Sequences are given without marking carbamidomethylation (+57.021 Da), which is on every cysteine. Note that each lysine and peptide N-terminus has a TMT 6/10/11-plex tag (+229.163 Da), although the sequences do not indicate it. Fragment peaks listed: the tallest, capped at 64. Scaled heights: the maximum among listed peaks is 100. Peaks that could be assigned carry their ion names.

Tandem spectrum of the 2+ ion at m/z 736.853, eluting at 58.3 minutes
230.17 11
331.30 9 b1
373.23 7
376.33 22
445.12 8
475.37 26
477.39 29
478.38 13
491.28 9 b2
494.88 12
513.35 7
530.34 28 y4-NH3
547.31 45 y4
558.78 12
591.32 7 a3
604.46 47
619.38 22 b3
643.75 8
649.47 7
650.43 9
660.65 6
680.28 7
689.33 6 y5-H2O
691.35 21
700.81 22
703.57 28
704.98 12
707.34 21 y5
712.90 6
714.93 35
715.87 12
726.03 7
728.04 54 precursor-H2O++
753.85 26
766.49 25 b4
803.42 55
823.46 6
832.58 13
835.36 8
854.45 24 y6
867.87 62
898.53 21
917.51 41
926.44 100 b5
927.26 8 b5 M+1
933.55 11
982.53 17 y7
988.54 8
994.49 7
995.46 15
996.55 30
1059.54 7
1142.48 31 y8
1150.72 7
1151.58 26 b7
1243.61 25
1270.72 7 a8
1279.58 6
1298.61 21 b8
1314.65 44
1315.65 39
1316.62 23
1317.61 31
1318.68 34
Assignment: TCQFCPQFR - 99%
Chemical formula: C61[13C]4H98N17[15N]O17S2 | Matched intensity: 34% | Cleavages seen: 7 of 8 | Neutral mass: 1471.691 Da | Residues whose order the peaks leave open: P6-Q7

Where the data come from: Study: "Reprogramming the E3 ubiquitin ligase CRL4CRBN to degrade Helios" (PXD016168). Biological source: Homo sapiens. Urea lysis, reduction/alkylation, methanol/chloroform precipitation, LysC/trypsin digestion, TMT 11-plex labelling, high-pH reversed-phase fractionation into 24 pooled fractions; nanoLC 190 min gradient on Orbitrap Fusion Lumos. Sample conditions: run type: fraction series; strain: Jurkat; material: cells; health: T-cell acute lymphoblastic leukemia cell line; time: 4 hours; tmt channels: vehicle (DMSO) x3, ALV1 1 µM, ALV2 1 µM; fraction: 23. Proteins were subjected to digestion with trypsin. Recorded with CID fragmentation (instrument: Orbitrap Fusion Lumos). Fragments were measured at unit resolution, so match them within 0.5 m/z.